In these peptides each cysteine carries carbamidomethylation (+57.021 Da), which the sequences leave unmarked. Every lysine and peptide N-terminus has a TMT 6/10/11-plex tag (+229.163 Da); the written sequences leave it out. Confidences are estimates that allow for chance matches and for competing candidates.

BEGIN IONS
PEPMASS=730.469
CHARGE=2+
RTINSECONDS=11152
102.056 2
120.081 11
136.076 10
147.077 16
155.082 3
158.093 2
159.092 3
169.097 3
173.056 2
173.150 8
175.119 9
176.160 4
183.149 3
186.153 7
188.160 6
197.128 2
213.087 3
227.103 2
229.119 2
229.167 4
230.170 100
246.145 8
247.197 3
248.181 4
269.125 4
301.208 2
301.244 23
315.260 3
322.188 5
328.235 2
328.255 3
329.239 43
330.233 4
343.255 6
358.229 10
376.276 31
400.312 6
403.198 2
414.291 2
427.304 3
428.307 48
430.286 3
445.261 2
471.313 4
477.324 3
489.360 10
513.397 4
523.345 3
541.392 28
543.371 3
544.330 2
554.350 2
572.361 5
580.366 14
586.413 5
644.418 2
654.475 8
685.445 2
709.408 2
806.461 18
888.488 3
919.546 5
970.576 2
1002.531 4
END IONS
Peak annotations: intact tag at 230.17, b2 at 428.31, b1 at 329.24, y1 at 376.28, b3 at 541.39, a1 at 301.24, y5 at 806.46, y3 at 580.37, Imm-F at 120.08, b4 at 654.48, a2 at 400.31, y6 at 919.55, a3 at 513.40, y2 at 523.35, y4 at 709.41, Imm-E at 102.06, int. PE at 227.10
Assignment: VVILPEGFK, firm
PTMs: only the fixed ones | Molecular formula: C65[13C]8H120N12[15N]2O16 | Calculated mass: 1458.9216 Da | Share of listed intensity explained: 63% | Bond coverage: 8 of 8 | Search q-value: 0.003 | Source protein: Cytochrome f (petA, Q4G3D7) | Protein's organism: Emiliania huxleyi | Neutral mass: 1458.923 Da | Peptide ends: one end was not made by the enzyme | Order not shown by the fragments: none

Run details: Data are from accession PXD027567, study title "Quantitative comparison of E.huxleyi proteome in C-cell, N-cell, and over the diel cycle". Source species: Emiliania huxleyi. Proteolysis: trypsin. Instrument: Q Exactive HF; fragmentation: HCD.